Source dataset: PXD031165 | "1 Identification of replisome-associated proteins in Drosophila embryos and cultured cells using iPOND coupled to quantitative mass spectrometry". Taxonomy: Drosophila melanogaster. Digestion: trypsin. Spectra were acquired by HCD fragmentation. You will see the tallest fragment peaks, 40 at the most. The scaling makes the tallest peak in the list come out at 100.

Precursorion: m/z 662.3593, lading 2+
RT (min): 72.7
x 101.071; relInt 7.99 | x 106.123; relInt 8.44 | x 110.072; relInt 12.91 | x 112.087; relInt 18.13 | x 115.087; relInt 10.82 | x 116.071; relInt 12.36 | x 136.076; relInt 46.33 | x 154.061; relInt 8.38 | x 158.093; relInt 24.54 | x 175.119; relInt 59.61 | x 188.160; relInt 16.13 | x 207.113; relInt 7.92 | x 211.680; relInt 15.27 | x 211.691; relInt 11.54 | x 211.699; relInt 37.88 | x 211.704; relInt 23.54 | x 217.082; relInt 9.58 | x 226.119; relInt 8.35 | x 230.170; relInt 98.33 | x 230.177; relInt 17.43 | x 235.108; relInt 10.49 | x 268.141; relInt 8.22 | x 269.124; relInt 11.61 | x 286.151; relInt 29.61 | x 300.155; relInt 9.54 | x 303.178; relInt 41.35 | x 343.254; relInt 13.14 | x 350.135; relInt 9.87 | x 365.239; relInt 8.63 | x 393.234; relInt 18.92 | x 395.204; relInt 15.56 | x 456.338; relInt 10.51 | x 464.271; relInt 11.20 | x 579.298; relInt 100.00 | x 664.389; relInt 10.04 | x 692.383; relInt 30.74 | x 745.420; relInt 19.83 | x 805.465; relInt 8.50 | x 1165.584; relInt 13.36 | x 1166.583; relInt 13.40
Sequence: (tmt)-YADLLSEQR
Confidence in the match: very high
Alternative assignments: -
Modified residues: a TMT 6/10/11-plex tag on the N-terminus
Formula: C55[13C]4H95N14[15N]O19
Mass error: +0.5 ppm
Cleavages seen: 7 of 8
Source protein: Splicing factor 3A subunit 3 (noi, O46106)
Protein positions: 331-339
Species: Drosophila melanogaster
Peak labels:
b3+ 579.298
intact tag 230.170
y1+ 175.119
imm(Y) 136.076
y2+ 303.178
b4+ 692.383
y2-NH3+ 286.151
y1-NH3+ 158.093
y6+ 745.420
b1+ 393.234
imm(R-NH3) 112.087
b2+ 464.271
a4+ 664.389
internal SE 217.082
internal ADL 300.155
a1+ 365.239
b5+ 805.465
imm(Q) 101.071